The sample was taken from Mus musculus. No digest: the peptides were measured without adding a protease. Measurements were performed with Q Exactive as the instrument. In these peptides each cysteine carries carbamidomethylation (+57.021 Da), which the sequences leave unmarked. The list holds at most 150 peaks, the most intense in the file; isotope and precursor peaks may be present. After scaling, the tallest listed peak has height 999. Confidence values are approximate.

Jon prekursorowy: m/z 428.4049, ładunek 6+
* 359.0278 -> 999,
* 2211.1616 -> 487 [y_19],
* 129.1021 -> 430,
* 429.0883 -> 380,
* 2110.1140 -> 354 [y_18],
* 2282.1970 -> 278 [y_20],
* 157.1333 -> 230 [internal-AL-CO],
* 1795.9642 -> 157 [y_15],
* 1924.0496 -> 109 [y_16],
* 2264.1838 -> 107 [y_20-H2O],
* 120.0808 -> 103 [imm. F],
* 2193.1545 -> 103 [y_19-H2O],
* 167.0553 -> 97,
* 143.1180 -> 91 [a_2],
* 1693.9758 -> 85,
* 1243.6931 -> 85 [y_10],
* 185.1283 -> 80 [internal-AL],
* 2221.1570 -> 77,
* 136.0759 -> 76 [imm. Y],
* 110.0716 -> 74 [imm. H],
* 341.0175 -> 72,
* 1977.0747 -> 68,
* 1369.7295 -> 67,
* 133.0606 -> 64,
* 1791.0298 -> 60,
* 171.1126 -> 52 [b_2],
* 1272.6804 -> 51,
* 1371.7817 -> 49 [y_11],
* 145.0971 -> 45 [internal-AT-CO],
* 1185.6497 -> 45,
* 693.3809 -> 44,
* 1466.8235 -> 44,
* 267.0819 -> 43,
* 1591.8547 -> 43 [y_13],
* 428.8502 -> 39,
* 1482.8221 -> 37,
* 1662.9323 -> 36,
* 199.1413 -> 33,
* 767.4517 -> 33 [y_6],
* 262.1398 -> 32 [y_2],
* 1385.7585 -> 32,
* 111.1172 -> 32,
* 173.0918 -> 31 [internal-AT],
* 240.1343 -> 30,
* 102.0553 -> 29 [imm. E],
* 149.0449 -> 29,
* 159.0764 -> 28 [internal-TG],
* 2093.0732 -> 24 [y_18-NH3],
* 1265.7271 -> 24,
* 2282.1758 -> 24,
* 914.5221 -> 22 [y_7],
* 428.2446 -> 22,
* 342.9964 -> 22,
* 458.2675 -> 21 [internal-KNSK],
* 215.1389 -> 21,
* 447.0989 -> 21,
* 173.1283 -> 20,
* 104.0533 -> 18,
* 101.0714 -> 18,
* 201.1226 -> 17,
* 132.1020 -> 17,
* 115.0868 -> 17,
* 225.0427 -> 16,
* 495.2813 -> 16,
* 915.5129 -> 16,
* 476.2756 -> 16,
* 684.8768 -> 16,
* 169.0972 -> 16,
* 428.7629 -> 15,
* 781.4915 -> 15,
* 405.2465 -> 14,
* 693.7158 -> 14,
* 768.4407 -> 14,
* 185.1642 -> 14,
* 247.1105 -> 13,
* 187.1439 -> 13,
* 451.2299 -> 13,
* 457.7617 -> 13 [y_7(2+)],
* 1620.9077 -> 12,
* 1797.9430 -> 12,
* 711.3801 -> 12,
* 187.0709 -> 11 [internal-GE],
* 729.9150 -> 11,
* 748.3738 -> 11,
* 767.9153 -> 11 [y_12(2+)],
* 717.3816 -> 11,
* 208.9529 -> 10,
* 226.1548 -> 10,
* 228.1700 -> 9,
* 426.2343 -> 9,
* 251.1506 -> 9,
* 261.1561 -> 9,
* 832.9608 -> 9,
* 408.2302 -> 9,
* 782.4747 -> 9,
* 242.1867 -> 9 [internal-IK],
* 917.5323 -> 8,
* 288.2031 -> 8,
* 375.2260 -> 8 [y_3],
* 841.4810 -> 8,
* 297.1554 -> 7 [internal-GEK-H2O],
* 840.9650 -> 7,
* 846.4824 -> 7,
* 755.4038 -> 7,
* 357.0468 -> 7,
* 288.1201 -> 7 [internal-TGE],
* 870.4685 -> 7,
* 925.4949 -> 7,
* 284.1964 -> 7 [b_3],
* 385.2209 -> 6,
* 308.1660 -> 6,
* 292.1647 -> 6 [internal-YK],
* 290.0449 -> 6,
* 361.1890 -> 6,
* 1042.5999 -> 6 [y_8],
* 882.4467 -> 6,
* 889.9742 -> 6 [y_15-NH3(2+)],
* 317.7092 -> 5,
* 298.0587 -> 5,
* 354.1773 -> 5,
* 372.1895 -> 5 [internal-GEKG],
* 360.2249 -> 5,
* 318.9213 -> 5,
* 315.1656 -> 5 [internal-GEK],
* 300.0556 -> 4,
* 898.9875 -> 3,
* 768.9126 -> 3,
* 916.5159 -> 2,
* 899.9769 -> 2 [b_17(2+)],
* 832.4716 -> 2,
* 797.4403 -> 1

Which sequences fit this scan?
VALATGEKGFGYKNSKFHRVIKD [almost certain]